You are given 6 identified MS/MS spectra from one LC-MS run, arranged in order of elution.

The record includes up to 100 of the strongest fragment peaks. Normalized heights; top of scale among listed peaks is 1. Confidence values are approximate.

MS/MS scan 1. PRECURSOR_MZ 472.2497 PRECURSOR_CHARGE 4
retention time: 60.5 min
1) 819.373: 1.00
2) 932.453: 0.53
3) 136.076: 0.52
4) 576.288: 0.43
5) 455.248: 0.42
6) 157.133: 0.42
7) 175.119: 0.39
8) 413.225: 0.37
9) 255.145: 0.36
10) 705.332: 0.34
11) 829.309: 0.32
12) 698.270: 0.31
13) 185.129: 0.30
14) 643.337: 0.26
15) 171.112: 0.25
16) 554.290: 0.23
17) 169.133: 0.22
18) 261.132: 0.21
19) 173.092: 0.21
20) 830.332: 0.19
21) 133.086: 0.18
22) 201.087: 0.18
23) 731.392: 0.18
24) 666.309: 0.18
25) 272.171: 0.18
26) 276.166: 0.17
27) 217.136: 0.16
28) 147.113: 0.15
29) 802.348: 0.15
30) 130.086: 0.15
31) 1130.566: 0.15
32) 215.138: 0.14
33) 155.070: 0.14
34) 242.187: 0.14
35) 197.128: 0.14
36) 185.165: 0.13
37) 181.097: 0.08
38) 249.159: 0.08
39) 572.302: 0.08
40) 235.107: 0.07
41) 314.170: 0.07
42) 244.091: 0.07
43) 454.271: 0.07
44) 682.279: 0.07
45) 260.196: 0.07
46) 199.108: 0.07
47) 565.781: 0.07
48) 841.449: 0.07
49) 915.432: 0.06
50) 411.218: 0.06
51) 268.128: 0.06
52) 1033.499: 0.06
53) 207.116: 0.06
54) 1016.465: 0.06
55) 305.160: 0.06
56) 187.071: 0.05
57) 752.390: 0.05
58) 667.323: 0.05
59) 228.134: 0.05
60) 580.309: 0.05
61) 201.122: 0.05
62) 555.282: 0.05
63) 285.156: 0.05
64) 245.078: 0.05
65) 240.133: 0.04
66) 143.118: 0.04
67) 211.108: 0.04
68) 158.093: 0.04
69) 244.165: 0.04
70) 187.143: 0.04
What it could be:
* LAELKSNPTLNEYHTR (99%)
Formula: C82H132N24O27
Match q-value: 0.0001
Neutral mass: 1884.970 Da
Annotation: y1 175.12 | y2 276.17 | y3 413.23 | y3(2+) 207.12 | y4 576.29 | y5 705.33 | y6 819.37 | y7 932.45 | y8 1033.50 | y9 1130.57 | y9(2+) 565.78 | b2 185.13 | b3 314.17 | y1-17 158.09 | y6-17 802.35 | y7-17 915.43 | a2 157.13 | int PT-28 171.11 | int AE-28 173.09 | int PT-18 181.10 | int TL-28 187.14 | int TL-18 197.13 | int PT 199.11 | int AE 201.09 | int TL 215.14 | int LN 228.13 | int LK 242.19 | int NE 244.09 | Y immonium 136.08

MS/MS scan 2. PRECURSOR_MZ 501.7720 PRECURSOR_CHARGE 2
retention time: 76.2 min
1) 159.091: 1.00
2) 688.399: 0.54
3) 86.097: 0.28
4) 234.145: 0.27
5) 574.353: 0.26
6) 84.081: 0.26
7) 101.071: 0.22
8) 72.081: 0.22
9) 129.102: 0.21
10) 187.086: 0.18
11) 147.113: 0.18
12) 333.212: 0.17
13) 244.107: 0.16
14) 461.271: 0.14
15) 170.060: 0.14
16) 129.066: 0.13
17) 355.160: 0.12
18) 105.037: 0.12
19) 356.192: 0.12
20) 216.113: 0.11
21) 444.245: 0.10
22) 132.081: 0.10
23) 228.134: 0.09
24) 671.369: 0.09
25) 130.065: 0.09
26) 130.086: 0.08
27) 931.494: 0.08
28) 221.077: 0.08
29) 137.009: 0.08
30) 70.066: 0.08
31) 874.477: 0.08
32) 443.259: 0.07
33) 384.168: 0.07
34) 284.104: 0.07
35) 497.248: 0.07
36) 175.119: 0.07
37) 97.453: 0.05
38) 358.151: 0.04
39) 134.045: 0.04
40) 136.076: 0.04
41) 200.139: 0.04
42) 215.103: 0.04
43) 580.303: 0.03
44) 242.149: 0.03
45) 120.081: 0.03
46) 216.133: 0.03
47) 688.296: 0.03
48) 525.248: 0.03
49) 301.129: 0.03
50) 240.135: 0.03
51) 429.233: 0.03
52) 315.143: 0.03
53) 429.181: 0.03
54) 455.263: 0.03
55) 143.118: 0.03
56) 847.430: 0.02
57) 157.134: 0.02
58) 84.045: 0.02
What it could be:
* AGWNLQVSK (99%)
Formula: C45H71N13O13
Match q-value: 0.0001
Neutral mass: 1001.529 Da
Annotation: y1 147.11 | y2 234.15 | y3 333.21 | y4 461.27 | y5 574.35 | y6 688.40 | y7 874.48 | y8 931.49 | b2 129.07 | b3 315.14 | b4 429.18 | y1-18 129.10 | y1-17 130.09 | y2-18 216.13 | y4-18 443.26 | y4-17 444.25 | y6-17 671.37 | y7-17(2+) 429.23 | b5-17 525.25 | a2 101.07 | int NL-28 200.14 | int GW-28 216.11 | int NL 228.13 | int LQ 242.15 | int GW 244.11 | int WN 301.13 | int NLQ 356.19 | int GWN 358.15 | int NLQV 455.26 | V immonium 72.08 | Q-17 immonium 84.05 | K-17 immonium 84.08 | L/I immonium 86.10 | W immonium 159.09

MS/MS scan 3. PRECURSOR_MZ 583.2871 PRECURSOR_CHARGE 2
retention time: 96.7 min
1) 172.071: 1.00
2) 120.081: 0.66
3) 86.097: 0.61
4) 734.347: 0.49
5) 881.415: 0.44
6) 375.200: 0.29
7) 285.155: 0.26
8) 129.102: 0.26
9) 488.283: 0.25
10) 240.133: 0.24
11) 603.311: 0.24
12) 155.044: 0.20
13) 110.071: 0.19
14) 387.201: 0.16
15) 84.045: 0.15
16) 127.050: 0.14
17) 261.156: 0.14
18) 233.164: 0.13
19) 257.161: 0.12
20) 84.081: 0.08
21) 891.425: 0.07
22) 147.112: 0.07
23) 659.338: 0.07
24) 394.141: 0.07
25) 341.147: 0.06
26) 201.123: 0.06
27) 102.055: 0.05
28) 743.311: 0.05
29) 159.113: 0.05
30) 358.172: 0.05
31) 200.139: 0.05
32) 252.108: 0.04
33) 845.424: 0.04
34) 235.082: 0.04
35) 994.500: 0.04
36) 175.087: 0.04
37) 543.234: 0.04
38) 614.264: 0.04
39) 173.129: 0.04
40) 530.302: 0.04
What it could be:
* GNLFMDINNK (99%)
Formula: C50H80N14O16S
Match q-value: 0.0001
Neutral mass: 1164.560 Da
Annotation: y1 147.11 | y2 261.16 | y3 375.20 | y4 488.28 | y5 603.31 | y6 734.35 | y7 881.42 | y8 994.50 | b2 172.07 | b3 285.16 | y1-18 129.10 | y3-17 358.17 | b2-17 155.04 | a3 257.16 | int FMD 394.14 | K-17 immonium 84.08 | L/I immonium 86.10 | F immonium 120.08

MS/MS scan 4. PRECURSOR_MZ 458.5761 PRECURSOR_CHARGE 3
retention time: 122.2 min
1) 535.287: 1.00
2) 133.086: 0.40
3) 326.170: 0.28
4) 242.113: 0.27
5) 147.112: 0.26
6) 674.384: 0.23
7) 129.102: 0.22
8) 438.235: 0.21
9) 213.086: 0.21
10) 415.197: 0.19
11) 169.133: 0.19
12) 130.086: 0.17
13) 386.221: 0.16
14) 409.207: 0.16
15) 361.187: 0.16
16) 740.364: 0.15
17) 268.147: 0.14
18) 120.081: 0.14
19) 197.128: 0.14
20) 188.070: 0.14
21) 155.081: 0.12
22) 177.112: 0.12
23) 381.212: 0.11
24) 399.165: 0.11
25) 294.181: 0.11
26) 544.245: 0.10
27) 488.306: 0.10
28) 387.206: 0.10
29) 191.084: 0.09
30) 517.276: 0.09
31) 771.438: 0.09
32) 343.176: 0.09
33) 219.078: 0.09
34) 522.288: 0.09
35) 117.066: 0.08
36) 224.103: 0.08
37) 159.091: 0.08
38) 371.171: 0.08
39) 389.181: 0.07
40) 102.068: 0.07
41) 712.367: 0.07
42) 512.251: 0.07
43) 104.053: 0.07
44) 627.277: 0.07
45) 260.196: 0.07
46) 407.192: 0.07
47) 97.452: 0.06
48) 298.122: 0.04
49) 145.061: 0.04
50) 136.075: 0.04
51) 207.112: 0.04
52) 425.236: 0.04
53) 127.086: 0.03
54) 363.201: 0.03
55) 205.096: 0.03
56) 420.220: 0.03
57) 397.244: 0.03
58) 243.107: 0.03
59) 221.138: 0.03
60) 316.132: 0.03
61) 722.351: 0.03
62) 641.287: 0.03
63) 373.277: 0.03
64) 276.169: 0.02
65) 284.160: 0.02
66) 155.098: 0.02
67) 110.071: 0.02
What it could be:
* MSPVPDLVPGSFK (99%)
Formula: C63H100N14O18S
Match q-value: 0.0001
Neutral mass: 1372.706 Da
Annotation: y1 147.11 | y2 294.18 | y3 381.21 | y4 438.24 | y5 535.29 | y5(2+) 268.15 | b2 219.08 | b3 316.13 | b4 415.20 | b5 512.25 | b6 627.28 | b7 740.36 | y1-18 129.10 | y1-17 130.09 | y2-18 276.17 | y3-18 363.20 | y4-18 420.22 | y5-18 517.28 | b3-18 298.12 | b7-18 722.35 | a2 191.08 | a4 387.21 | a7 712.37 | int GS-28 117.07 | int PG-28 127.09 | int GS 145.06 | int PG 155.08 | int PV-28 169.13 | int PV 197.13 | int PD 213.09 | int PGS-18 224.10 | int PGS 242.11 | int SPV 284.16 | int PDL 326.17 | int PGSF 389.18 | int PVPD 409.21 | int VPDL 425.24 | int PVPDL 522.29 | M immonium 104.05 | F immonium 120.08

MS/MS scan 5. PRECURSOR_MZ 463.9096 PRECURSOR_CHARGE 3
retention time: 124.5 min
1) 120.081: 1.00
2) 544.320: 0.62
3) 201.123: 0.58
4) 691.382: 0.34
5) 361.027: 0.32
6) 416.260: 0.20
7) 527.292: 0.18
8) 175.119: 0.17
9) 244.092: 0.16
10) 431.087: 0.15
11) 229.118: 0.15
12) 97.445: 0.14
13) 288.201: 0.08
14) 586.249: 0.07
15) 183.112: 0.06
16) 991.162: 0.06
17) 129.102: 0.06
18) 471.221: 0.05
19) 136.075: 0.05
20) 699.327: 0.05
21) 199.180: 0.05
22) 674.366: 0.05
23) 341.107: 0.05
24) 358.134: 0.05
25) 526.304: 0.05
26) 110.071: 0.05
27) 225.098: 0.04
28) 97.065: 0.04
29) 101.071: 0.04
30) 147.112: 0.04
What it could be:
* DLDQNLFQQLR (99%)
Formula: C60H96N18O20
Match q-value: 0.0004
Neutral mass: 1388.707 Da
Annotation: y1 175.12 | y2 288.20 | y3 416.26 | y4 544.32 | y5 691.38 | b2 229.12 | b5 586.25 | b6 699.33 | y4-18 526.30 | y4-17 527.29 | y5-17 674.37 | a2 201.12 | int DQ 244.09 | int DQN 358.13 | int LDQN 471.22 | Q immonium 101.07 | F immonium 120.08

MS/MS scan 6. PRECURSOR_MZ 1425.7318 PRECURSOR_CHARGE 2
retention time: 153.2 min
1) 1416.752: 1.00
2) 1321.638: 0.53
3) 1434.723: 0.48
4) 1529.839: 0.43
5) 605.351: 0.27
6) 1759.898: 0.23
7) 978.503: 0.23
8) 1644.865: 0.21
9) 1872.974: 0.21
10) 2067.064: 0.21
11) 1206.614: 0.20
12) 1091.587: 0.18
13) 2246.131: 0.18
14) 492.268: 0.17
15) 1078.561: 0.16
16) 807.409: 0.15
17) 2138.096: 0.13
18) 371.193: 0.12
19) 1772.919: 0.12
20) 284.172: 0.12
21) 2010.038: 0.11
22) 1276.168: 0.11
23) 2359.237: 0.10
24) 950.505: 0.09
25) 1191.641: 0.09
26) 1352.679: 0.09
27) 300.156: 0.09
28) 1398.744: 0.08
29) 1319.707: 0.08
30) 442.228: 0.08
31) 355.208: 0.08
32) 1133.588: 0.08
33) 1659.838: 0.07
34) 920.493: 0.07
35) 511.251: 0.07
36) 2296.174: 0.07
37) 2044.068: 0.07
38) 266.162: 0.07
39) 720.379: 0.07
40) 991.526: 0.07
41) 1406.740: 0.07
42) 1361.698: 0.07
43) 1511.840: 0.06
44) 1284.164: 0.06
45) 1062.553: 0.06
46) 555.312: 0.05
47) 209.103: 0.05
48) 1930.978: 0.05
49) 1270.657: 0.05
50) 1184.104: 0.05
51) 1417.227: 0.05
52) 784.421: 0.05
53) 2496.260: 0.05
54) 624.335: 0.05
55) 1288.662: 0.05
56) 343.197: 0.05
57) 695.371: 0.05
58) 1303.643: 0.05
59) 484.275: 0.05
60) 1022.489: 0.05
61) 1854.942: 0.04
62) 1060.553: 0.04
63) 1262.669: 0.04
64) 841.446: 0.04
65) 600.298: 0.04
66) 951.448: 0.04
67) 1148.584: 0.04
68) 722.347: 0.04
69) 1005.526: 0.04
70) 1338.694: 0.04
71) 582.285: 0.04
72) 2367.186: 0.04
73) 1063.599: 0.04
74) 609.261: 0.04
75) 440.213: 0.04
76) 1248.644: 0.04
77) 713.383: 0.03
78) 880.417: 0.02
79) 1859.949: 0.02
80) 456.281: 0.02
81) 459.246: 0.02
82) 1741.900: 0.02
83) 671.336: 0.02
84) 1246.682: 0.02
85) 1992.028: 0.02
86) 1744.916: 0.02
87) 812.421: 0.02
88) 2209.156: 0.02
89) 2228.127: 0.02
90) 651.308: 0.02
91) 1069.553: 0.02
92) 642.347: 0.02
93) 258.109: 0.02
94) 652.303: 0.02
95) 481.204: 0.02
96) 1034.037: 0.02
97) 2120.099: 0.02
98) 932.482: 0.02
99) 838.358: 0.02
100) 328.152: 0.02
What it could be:
* IADALASAAGHLDDLPGALSALSDLHAHK (90%)
Formula: C124H200N36O41
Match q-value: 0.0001
Neutral mass: 2849.449 Da
Annotation: y2 284.17 | y3 355.21 | y4 492.27 | y5 605.35 | y6 720.38 | y7 807.41 | y8 920.49 | y9 991.53 | y10 1078.56 | y11 1191.64 | y12 1262.67 | y13 1319.71 | y14 1416.75 | y15 1529.84 | y16 1644.87 | y17 1759.90 | y18 1872.97 | y19 2010.04 | y19(2+) 1005.53 | y20 2067.06 | y20(2+) 1034.04 | y21 2138.10 | y21(2+) 1069.55 | y22 2209.16 | y23 2296.17 | y23(2+) 1148.58 | y24 2367.19 | y24(2+) 1184.10 | y26(2+) 1276.17 | b3 300.16 | b4 371.19 | b5 484.28 | b6 555.31 | b7 642.35 | b8 713.38 | b9 784.42 | b10 841.45 | b11 978.50 | b12 1091.59 | b13 1206.61 | b14 1321.64 | b15 1434.72 | b18 1659.84 | b19 1772.92 | b20 1859.95 | b21 1930.98 | b22 2044.07 | b24 2246.13 | b25 2359.24 | b26 2496.26 | b26(2+) 1248.64 | b27(2+) 1284.16 | b28(2+) 1352.68 | y2-18 266.16 | y10-18 1060.55 | y14-18 1398.74 | y15-18 1511.84 | y17-18 1741.90 | y19-18 1992.03 | y21-18 2120.10 | b7-18 624.34 | b8-18 695.37 | b14-18 1303.64 | b24-18 2228.13 | a4 343.20 | a5 456.28 | a11 950.51 | a19 1744.92 | prec-17(2+) 1417.23 | int HA 209.10 | int ADA 258.11 | int LHAH 459.25 | int HLDD 481.20

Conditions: Proteolysis was carried out with trypsin. Analysis was carried out on Q Exactive Plus.